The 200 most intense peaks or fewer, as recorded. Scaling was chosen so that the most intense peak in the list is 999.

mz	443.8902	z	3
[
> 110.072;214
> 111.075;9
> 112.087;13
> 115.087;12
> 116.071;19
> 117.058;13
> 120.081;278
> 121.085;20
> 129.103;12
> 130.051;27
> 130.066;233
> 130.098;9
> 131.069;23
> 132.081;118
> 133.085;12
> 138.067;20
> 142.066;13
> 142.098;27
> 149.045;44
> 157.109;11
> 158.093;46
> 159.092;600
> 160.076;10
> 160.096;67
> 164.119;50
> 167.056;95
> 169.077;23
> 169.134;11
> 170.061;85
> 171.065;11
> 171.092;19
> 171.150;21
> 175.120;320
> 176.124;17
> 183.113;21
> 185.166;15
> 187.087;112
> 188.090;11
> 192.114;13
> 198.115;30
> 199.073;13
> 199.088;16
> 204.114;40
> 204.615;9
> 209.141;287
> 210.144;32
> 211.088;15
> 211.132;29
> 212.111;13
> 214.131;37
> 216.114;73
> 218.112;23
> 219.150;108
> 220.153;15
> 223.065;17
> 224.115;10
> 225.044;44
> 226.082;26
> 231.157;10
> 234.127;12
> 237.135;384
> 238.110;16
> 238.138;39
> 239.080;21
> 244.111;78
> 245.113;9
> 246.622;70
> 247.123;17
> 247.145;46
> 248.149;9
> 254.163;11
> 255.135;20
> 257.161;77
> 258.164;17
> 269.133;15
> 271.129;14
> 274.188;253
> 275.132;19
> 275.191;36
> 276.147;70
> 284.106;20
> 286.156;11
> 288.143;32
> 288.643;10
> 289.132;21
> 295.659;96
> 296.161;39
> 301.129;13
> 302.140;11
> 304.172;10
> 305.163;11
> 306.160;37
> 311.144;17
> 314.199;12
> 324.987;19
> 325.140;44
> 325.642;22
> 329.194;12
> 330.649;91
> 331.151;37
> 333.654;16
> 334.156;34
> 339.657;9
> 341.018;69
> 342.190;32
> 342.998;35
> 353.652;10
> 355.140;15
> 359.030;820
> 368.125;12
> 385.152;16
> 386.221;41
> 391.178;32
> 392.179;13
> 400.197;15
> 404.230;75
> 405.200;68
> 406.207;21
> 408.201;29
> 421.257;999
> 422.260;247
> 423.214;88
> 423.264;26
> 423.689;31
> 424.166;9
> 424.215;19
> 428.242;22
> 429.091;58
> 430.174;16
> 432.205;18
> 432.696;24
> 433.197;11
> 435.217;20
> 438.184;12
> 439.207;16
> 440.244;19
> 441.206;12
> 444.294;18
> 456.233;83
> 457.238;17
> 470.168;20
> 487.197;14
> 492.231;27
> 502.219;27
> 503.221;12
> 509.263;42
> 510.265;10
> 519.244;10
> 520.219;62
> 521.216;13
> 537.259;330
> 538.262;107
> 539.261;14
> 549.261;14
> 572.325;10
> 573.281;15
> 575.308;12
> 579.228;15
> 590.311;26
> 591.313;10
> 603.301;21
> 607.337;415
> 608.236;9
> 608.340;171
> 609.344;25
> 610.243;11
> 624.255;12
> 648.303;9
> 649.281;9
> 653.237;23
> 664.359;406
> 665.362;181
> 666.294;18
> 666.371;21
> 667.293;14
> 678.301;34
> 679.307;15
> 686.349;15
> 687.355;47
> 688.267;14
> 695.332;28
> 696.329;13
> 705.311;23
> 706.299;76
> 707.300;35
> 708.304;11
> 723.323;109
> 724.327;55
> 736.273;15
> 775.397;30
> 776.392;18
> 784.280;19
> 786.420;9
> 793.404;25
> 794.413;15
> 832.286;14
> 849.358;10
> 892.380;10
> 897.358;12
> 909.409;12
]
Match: HVWNEGWFVR
Probability correct: 0.99
Other possibilities: none in contention
Formula: C64H84N18O14
Monoisotopic mass: 1328.6414 Da
Share of listed intensity explained: 64%
Cleavages seen: 8 of 9
Observed mass: 1328.649 Da
Stretches of unproven order: H1-V2
Annotation: 110.07 [imm. H]; 111.08 [imm. H isotope]; 112.09 [imm. R-NH3]; 120.08 [imm. F]; 121.09 [imm. F isotope]; 157.11 [y1-H2O]; 158.09 [y1-NH3]; 159.09 [imm. W]; 160.10 [imm. W isotope]; 175.12 [y1]; 176.12 [y1 isotope]; 209.14 [a2]; 210.14 [a2 isotope]; 211.13 [y3++]; 212.11 [b3++]; 216.11 [int GW-CO]; 219.15 [int FV-CO]; 220.15 [int FV-CO isotope]; 237.14 [b2]; 238.14 [b2 isotope]; 244.11 [int GW]; 245.11 [int GW isotope]; 247.15 [int FV]; 248.15 [int FV isotope]; 257.16 [y2-NH3]; 258.16 [y2-NH3 isotope]; 269.13 [b4++]; 274.19 [y2]; 275.19 [y2 isotope]; 286.16 [int VW]; 295.66 [y4-NH3++]; 296.16 [y4-NH3++ isotope]; 301.13 [int WN]; 304.17 [y4++]; 306.16 [int WF-CO]; 325.14 [b5-NH3++]; 325.64 [b5-NH3++ isotope]; 333.65 [b5++]; 334.16 [int WF]; 353.65 [b6-NH3++]; 391.18 [int GWF]; 392.18 [int GWF isotope]; 400.20 [int VWN]; 404.23 [y3-NH3]; 421.26 [y3]; 422.26 [y3 isotope]; 423.21 [b3]; 423.26 [y3 2nd isotope]; 430.17 [int WNE]; 487.20 [int WNEG]; 509.26 [a4]; 510.27 [a4 isotope]; 519.24 [b4-H2O]; 520.22 [int EGWF]; 537.26 [b4]; 538.26 [b4 isotope]; 539.26 [b4 2nd isotope]; 590.31 [y4-NH3]; 591.31 [y4-NH3 isotope]; 607.34 [y4]; 608.34 [y4 isotope]; 609.34 [y4 2nd isotope]; 649.28 [b5-NH3]; 664.36 [y5]; 665.36 [y5 isotope]; 666.37 [y5 2nd isotope]; 695.33 [a6]; 696.33 [a6 isotope]; 705.31 [b6-H2O]; 706.30 [b6-NH3]; 707.30 [b6-NH3 isotope]; 708.30 [b6-NH3 2nd isotope]; 723.32 [b6]; 724.33 [b6 isotope]; 775.40 [y6-H2O]; 793.40 [y6]; 794.41 [y6 isotope]; 892.38 [b7-NH3]; 909.41 [b7]

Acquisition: The sample is from Homo sapiens. Fragmentation used: HCD.